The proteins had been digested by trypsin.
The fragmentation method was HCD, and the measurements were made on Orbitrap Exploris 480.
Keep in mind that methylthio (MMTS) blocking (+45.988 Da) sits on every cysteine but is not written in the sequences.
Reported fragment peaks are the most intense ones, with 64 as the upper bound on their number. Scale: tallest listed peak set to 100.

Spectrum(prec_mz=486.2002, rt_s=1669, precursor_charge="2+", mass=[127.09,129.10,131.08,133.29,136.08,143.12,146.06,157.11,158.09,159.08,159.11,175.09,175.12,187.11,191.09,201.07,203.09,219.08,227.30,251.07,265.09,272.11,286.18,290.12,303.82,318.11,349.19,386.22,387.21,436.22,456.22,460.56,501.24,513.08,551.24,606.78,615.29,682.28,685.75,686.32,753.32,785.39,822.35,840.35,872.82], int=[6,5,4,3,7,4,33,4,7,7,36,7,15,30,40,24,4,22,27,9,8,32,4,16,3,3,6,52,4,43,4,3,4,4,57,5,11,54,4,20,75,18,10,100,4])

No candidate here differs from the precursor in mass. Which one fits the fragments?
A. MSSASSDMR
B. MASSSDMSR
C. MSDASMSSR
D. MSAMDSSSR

D, MSAMDSSSR. b and y ions with a match: 4 for A, 5 for B, 5 for C and 9 for D.

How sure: confident, 99%
Explained peaks: 131.08 [int SA-CO]; 157.11 [y1-H2O]; 158.09 [y1-NH3]; 159.08 [int SA]; 175.09 [int AM-CO]; 175.12 [y1]; 191.09 [a2]; 201.07 [b2-H2O]; 203.09 [int AM]; 219.08 [b2]; 272.11 [b3-H2O]; 290.12 [b3]; 318.11 [int AMD]; 349.19 [y3]; 436.22 [y4]; 551.24 [y5]; 682.28 [y6]; 753.32 [y7]; 822.35 [y8-H2O]; 840.35 [y8]